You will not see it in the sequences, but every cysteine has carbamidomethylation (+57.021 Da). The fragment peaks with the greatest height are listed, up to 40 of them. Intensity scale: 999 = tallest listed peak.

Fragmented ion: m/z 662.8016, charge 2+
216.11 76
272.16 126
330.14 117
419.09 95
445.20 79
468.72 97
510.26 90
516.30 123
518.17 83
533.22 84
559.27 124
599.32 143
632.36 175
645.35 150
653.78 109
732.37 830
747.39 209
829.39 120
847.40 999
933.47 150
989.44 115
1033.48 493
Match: GAYWDSEIK(succ)R
Reliability: fairly high
Other possibilities: -
Formula: C59H85N15O20; Calculated mass: 1323.6095 Da; Mass error: -15.8 ppm; Precursor neutral mass: 1323.589 Da; Order taken from the database: G1-Y3, I8-R10
Ion assignments: y6+ (847.40), y5+ (732.37), y7+ (1033.48), y4+ (645.35), y3+ (516.30), y6-H2O+ (829.39), prec-H2O++ (653.78)

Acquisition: Peptides were generated by digestion with trypsin. Low-resolution MS/MS; allow 0.5 m/z on fragment masses.